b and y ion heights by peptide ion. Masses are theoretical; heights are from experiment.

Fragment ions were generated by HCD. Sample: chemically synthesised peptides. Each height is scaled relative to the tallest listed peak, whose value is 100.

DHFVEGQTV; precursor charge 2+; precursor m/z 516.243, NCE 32
mass=110.071;height=8 imm. H
mass=118.086;height=41 y1
mass=219.134;height=87 y2
mass=253.093;height=80 b2
mass=400.162;height=100 b3
mass=499.230;height=67 b4
mass=628.273;height=57 b5
mass=685.294;height=34 b6
mass=813.353;height=45 b7
mass=914.400;height=10 b8

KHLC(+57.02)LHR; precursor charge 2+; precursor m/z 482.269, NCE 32
mass=175.119;height=37 y1
mass=266.161;height=15 b2
mass=312.178;height=6 y2
mass=379.245;height=7 b3
mass=418.221;height=100 y6++
mass=585.293;height=54 y4
mass=652.360;height=5 b5
mass=698.377;height=98 y5
mass=835.436;height=36 y6

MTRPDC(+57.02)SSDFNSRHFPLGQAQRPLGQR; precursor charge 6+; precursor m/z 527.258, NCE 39
mass=175.119;height=38 y1
mass=233.095;height=2 b2
mass=285.672;height=3 y5++
mass=360.199;height=7 y3
mass=389.197;height=4 b3
mass=427.751;height=7 y7++
mass=440.921;height=4 y12+++
mass=463.270;height=21 y8++
mass=486.249;height=3 b4
mass=527.299;height=71 y9++
mass=555.810;height=100 y10++
mass=564.572;height=3 b14+++
mass=570.336;height=34 y5
mass=601.276;height=8 b5
mass=612.352;height=33 y11++
mass=616.675;height=6 y16+++
mass=654.689;height=6 y17+++
mass=660.878;height=45 y12++
mass=703.712;height=9 y18+++
mass=734.413;height=8 y13++
mass=742.054;height=10 y19+++
mass=771.065;height=4 y20+++
mass=777.825;height=12 b13++
mass=846.354;height=7 b14++

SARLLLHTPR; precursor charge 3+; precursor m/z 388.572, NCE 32
mass=136.589;height=1 y2++
mass=158.092;height=7 b3++
mass=159.076;height=6 b2
mass=175.119;height=62 y1
mass=187.113;height=1 y3++
mass=214.634;height=4 b4++
mass=255.643;height=48 y4++
mass=271.176;height=5 b5++
mass=272.172;height=68 y2
mass=315.178;height=37 b3
mass=327.719;height=1 b6++
mass=368.727;height=1 y6++
mass=373.219;height=79 y3
mass=396.248;height=8 b7++
mass=425.269;height=2 y7++
mass=428.262;height=46 b4
mass=446.772;height=4 b8++
mass=495.298;height=7 b9++
mass=503.319;height=2 y8++
mass=510.278;height=62 y4
mass=538.838;height=5 y9++
mass=541.346;height=100 b5
mass=623.362;height=12 y5
mass=654.430;height=76 b6
mass=736.446;height=2 y6
mass=791.489;height=1 b7
mass=849.531;height=1 y7
mass=892.536;height=1 b8

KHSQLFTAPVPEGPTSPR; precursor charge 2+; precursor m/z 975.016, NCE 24
mass=175.119;height=9 y1
mass=266.161;height=32 b2
mass=594.336;height=20 b5
mass=614.326;height=40 y6
mass=741.404;height=16 b6
mass=840.421;height=38 y8
mass=842.452;height=25 b7
mass=910.968;height=70 y17++
mass=913.489;height=59 b8
mass=1036.542;height=100 y10
mass=1107.579;height=21 y11
mass=1109.610;height=45 b10
mass=1208.627;height=38 y12
mass=1335.706;height=13 b12
mass=1355.695;height=37 y13
mass=1683.870;height=28 y16

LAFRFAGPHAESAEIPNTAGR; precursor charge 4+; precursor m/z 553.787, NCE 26
mass=175.119;height=1 y1
mass=185.128;height=1 b2
mass=232.140;height=1 y2
mass=303.178;height=3 y3
mass=308.164;height=51 y6++
mass=364.706;height=2 y7++
mass=404.225;height=7 y4
mass=428.888;height=1 b12+++
mass=429.227;height=1 y8++
mass=488.298;height=1 b4
mass=495.581;height=1 b14+++
mass=499.272;height=2 b9++
mass=508.262;height=1 y10++
mass=518.268;height=11 y5
mass=534.791;height=2 b10++
mass=565.626;height=1 b16+++
mass=599.312;height=6 b11++
mass=615.321;height=40 y6
mass=635.366;height=1 b5
mass=637.323;height=1 b18+++
mass=642.828;height=5 b12++
mass=676.831;height=1 y13++
mass=678.346;height=11 b13++
mass=706.404;height=1 b6
mass=728.405;height=1 y7
mass=742.868;height=100 b14++
mass=763.425;height=1 b7
mass=799.410;height=24 b15++
mass=857.448;height=1 y8
mass=860.478;height=1 b8
mass=904.958;height=1 b17++
mass=997.537;height=1 b9
mass=1068.574;height=1 b10
mass=1484.728;height=1 b14

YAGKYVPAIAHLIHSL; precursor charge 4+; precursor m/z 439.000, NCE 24
mass=110.071;height=5 imm. H
mass=132.102;height=3 y1
mass=210.616;height=1 b4++
mass=219.134;height=7 y2
mass=235.108;height=13 b2
mass=235.142;height=2 y4++
mass=291.684;height=1 y5++
mass=292.147;height=1 b5++
mass=341.682;height=7 b6++
mass=356.193;height=6 y3
mass=357.882;height=47 y10+++
mass=360.214;height=3 y6++
mass=390.208;height=1 b7++
mass=390.905;height=1 y11+++
mass=391.213;height=1 b11+++
mass=395.732;height=4 y7++
mass=425.727;height=1 b8++
mass=452.274;height=7 y8++
mass=469.277;height=5 y4
mass=487.793;height=12 y9++
mass=487.957;height=1 y13+++
mass=506.965;height=20 y14+++
mass=512.289;height=1 b14+++
mass=530.644;height=39 y15+++
mass=536.319;height=100 y10++
mass=541.300;height=1 b15+++
mass=582.361;height=4 y5
mass=583.287;height=10 b5
mass=585.853;height=3 y11++
mass=642.859;height=1 b12++
mass=667.385;height=3 y12++
mass=682.356;height=9 b6
mass=699.401;height=1 b13++
mass=719.420;height=4 y6
mass=790.457;height=4 y7
mass=850.446;height=1 b8
mass=903.541;height=2 y8
mass=974.578;height=1 y9
mass=1071.631;height=1 y10

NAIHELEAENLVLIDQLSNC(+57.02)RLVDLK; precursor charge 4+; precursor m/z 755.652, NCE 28
mass=147.113;height=5 y1
mass=186.087;height=3 b2
mass=260.197;height=26 y2
mass=299.171;height=2 b3
mass=375.224;height=5 y3
mass=404.203;height=3 b7++
mass=436.230;height=3 b4
mass=439.722;height=3 b8++
mass=504.243;height=10 b9++
mass=509.279;height=1 y8++
mass=525.284;height=2 y13+++
mass=561.265;height=48 b10++
mass=562.978;height=2 y14+++
mass=565.273;height=3 b5
mass=596.001;height=2 y15+++
mass=617.807;height=37 b11++
mass=633.696;height=1 y16+++
mass=667.341;height=7 b12++
mass=673.366;height=10 y11++
mass=678.357;height=6 b6
mass=723.883;height=3 b13++
mass=730.880;height=33 y12++
mass=787.422;height=50 y13++
mass=807.400;height=13 b7
mass=843.964;height=100 y14++
mass=878.437;height=13 b8
mass=893.498;height=58 y15++
mass=950.040;height=7 y16++
mass=958.499;height=2 b25+++
mass=958.510;height=2 b17++
mass=1007.062;height=4 y17++
mass=1007.479;height=16 b9
mass=1121.522;height=21 b10
mass=1234.606;height=10 b11
mass=1333.675;height=3 b12